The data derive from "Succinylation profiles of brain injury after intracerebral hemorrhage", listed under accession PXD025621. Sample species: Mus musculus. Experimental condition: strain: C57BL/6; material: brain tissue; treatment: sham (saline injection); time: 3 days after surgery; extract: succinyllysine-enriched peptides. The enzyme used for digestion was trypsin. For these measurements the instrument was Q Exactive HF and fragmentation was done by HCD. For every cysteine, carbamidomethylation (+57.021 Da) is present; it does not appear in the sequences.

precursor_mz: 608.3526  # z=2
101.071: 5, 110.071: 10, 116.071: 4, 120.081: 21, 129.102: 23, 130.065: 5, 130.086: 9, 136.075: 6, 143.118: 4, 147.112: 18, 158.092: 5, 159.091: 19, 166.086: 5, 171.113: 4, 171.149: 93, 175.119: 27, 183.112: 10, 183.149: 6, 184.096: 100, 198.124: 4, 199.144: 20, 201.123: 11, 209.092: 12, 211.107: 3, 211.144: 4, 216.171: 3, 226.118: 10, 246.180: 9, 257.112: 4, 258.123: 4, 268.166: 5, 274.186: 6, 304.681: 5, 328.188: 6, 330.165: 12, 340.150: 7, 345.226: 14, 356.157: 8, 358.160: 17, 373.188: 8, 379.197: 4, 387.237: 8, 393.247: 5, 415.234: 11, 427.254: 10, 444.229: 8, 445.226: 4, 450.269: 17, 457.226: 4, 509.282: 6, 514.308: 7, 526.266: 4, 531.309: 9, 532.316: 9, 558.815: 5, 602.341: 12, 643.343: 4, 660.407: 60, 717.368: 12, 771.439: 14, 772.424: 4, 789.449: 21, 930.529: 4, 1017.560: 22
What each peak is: 147.112 (y1); 246.180 (y2); 393.247 (y3); 450.269 (y4); 660.407 (y6); 789.449 (y7); 1017.560 (y8); 509.282 (y8++); 558.815 (y9++); 199.144 (b2); 427.254 (b3); 129.102 (y1-H2O); 130.086 (y1-NH3); 771.439 (y7-H2O); 772.424 (y7-NH3); 171.149 (a2); 143.118 (int(LG-CO)); 171.113 (int(LG)); 183.149 (int(PL-CO)); 211.144 (int(PL)); 268.166 (int(PLG)); 328.188 (int(VK[+100.0160])); 330.165 (int(K[+100.0160]E-CO)); 340.150 (int(K[+100.0160]E-H2O)); 358.160 (int(K[+100.0160]E)); 415.234 (int(PLGF)); 457.226 (int(VK[+100.0160]E)); 120.081 (imm(F))
What it could be: {"VVK[+100.0160]EPLGFVK": "99%"}
Mods: succinylation on K3
Elemental formula: C58H94N12O16
Matched intensity: 54%
Backbone bonds with an ion: 8 of 9
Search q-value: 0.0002
Source protein: Synaptophysin (Syp, Q62277)
Species: Mus musculus
Precursor neutral mass: 1214.691 Da